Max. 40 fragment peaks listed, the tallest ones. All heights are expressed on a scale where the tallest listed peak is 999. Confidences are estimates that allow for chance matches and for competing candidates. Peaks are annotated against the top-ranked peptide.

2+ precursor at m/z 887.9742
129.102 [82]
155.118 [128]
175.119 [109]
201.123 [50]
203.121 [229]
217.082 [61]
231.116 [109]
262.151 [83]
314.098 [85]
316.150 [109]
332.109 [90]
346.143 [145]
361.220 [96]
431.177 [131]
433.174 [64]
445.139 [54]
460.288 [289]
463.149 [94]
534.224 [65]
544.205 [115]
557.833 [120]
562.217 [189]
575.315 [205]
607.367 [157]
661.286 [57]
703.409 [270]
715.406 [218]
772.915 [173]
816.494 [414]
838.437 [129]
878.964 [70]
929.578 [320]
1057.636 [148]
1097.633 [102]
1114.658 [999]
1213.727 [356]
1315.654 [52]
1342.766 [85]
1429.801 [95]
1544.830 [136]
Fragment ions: y1 = 175.119; a2 = 203.121; SE internal = 217.082; b2 = 231.116; y2 = 262.151; DSE-H2O internal = 314.098; SEV internal = 316.150; DSE internal = 332.109; b3 = 346.143; y3 = 361.220; DSEV internal = 431.177; b4 = 433.174; y4 = 460.288; MDSE internal = 463.149; a5 = 534.224; b5-H2O = 544.205; y10++ = 557.833; b5 = 562.217; y5 = 575.315; y11++ = 607.367; b6 = 661.286; y6 = 703.409; y13++ = 715.406; y14++ = 772.915; y7 = 816.494; y15++ = 838.437; p-H2O++ = 878.964; y8 = 929.578; y9 = 1057.636; y10-NH3 = 1097.633; y10 = 1114.658; y11 = 1213.727; b12 = 1315.654; y12 = 1342.766; y13 = 1429.801; y14 = 1544.830
Ranked matches:
  VMDSEVGQILKDVVSR, 99%
PTMs: none
Elemental formula: C75H131N21O26S
Matched intensity: 95%
Backbone bonds with an ion: 15 of 15
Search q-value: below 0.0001
Order not shown by the fragments: none

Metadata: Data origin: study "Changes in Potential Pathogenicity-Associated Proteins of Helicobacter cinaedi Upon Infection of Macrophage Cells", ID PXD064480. Biological source: Helicobacter cinaedi CCUG 18818 = ATCC BAA-847. Conditions of this sample: strain: ATCC BAA-847. Cleaved with trypsin. Mass spectrometer used: Q Exactive HF.